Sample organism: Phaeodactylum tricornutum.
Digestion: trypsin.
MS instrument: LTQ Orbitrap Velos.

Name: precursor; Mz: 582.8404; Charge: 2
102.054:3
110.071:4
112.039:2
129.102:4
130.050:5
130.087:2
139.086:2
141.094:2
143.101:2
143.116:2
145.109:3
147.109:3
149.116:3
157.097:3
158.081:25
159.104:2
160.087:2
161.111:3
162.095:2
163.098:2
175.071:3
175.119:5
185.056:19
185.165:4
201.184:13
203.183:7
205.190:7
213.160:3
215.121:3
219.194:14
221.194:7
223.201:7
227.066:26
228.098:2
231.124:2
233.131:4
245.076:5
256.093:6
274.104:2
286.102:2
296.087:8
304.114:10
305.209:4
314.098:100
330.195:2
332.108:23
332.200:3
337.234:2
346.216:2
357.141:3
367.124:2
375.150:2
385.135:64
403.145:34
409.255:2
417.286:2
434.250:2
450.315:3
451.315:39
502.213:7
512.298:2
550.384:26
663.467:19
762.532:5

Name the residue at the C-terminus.
K, lysine.

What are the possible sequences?
(ac)-SDSAVLVK(itraq8)
Confidence: 0.99

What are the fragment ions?
314.098 = b3-H2O | 385.135 = b4-H2O | 451.315 = y1 | 403.145 = b4 | 227.066 = b2-H2O | 550.384 = y2 | 332.108 = b3 | 663.467 = y3 | 304.114 = a3 | 502.213 = b5 | 256.093 = int. DSA-H2O | 130.050 = b1 | 762.532 = y4 | 245.076 = b2 | 305.209 = tag ion | 185.165 = int. VL-CO | 213.160 = int. VL | 102.054 = a1 | 417.286 = y5^2 | 375.150 = a4 | 274.104 = int. DSA

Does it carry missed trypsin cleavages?
It has none.